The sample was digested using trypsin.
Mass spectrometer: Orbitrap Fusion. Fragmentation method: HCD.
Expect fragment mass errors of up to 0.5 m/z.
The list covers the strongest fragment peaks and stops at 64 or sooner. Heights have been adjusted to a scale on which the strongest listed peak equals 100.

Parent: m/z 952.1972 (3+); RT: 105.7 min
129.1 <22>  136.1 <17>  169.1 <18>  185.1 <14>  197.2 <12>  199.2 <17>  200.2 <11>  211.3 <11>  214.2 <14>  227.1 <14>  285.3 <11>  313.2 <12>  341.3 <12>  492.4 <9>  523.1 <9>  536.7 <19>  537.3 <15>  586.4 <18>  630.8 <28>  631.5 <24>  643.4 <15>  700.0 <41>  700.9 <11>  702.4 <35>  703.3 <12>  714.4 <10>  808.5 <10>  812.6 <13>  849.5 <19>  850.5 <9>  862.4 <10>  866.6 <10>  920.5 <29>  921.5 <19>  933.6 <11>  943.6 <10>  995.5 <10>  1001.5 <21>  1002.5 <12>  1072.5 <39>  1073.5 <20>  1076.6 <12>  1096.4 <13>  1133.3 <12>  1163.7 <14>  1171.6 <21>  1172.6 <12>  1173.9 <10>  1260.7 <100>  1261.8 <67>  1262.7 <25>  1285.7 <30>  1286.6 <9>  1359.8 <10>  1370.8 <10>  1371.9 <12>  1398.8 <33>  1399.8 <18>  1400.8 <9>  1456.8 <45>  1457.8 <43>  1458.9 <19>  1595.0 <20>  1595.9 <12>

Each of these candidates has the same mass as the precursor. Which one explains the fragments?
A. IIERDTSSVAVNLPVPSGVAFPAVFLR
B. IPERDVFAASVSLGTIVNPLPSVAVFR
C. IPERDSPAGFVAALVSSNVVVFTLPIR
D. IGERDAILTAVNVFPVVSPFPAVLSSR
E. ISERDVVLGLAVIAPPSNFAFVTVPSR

IIERDTSSVAVNLPVPSGVAFPAVFLR, listed as A. A count of matched b and y ions gives 21 for A, 4 for B, 5 for C, 2 for D and 4 for E.

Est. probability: 99%
Assigned peaks: 1260.7 (y12); 1261.8 (y12 iso1); 1456.8 (y14); 1457.8 (y14 iso1); 700.0 (b13^2); 1072.5 (b10); 702.4 (y6); 1398.8 (b13); 1285.7 (b12); 920.5 (y8); 1171.6 (b11); 1001.5 (b9); 1073.5 (b10 iso1); 1595.0 (b15); 849.5 (y7); 921.5 (y8 iso1); 1399.8 (b13 iso1); 586.4 (b11^2); 199.2 (a2); 643.4 (b12^2); 1163.7 (y11); 227.1 (b2); 703.3 (y6 iso1); 1172.6 (b11 iso1); 1076.6 (y10); 1002.5 (b9 iso1); 1595.9 (b15 iso1); 1359.8 (y13); 850.5 (y7 iso1); 1286.6 (b12 iso1)